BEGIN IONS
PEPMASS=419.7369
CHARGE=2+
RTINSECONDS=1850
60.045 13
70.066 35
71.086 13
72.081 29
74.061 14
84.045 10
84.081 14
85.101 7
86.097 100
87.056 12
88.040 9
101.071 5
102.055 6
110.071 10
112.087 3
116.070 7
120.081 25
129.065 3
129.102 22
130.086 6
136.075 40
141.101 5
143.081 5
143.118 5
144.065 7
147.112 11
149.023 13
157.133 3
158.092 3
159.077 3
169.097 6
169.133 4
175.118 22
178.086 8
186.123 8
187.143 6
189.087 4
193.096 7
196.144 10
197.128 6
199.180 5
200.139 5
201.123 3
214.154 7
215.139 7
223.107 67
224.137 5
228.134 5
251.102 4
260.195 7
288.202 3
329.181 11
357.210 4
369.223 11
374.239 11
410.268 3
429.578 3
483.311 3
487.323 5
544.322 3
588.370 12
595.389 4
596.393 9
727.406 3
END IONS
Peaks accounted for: 147.112: y1, 260.195: y2, 374.239: y3, 487.323: y4, 588.370: y5, 251.102: b2, 129.102: y1-H2O, 130.086: y1-NH3, 357.210: y3-NH3, 60.045: a1, 223.107: a2, 329.181: internal TIN, 74.061: immonium T, 84.081: immonium K-NH3, 86.097: immonium L/I, 87.056: immonium N, 136.075: immonium Y
Proposed peptide: SYTINLK, near certain
Elemental formula: C38H63N9O12
Precursor error: -0.4 ppm
Backbone bonds with an ion: 5 of 6
Neutral mass: 837.459 Da
Residues whose order the peaks leave open: S1-Y2

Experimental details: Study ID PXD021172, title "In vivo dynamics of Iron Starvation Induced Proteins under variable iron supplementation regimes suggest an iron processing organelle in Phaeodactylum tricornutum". Taxon: Phaeodactylum tricornutum. Sample details: material: cells. The sample was digested using trypsin. MS instrument: Q Exactive Plus.